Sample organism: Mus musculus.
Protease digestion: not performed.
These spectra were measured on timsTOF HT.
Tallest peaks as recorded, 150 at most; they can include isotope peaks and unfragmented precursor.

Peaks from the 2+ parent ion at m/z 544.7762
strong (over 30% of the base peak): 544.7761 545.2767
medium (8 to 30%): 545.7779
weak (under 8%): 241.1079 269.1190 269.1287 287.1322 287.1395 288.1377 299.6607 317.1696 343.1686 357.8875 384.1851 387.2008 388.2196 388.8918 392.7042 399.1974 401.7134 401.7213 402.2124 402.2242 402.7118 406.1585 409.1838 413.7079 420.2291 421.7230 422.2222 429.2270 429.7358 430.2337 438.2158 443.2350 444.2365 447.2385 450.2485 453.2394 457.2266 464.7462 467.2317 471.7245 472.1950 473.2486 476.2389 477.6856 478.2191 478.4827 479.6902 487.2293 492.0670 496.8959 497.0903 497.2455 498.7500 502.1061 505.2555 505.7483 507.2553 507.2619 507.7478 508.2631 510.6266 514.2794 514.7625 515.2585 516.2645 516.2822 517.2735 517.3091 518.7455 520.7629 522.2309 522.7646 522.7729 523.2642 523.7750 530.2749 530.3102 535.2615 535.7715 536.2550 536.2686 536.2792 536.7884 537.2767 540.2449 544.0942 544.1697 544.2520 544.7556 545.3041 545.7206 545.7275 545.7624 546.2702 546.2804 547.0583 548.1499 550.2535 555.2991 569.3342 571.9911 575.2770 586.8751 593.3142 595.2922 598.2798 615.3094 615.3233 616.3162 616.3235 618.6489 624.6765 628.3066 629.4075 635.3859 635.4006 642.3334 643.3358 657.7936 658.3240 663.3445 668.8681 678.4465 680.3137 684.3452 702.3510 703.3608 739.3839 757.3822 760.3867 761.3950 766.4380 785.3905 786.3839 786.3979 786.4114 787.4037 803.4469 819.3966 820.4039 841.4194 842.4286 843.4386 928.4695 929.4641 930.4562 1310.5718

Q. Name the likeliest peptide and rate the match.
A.
- [Acetyl]-TSRSTARPNG 0.99

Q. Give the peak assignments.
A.
mz,ion
287.1322,y3
343.1686,y7-NH3++
387.2008,b3
392.7042,b7-H2O++
401.7134,b7++
429.7358,y8++
430.2337,y8++ iso1
443.2350,y4
444.2365,y4 iso1
450.2485,b8++
473.2486,y9++
497.2455,y5-NH3
498.7500,b9-NH3++
507.2619,b9++
514.2794,y5
535.7715,parent-H2O++
536.2550,parent-NH3++
536.2686,parent-H2O++ iso1
544.7761,parent++
545.2767,parent++ iso1
575.2770,b5
615.3233,y6
616.3235,y6 iso1
628.3066,b6-H2O
684.3452,y7-H2O
702.3510,y7
703.3608,y7 iso1
785.3905,b7-NH3
786.3979,b7-NH3 iso1
787.4037,b7-NH3 iso2
841.4194,y8-NH3
842.4286,y8-NH3 iso1
843.4386,y8-NH3 iso2
928.4695,y9-NH3

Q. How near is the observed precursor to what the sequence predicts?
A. The error is +0.7 ppm relative to the theoretical m/z of 544.7758.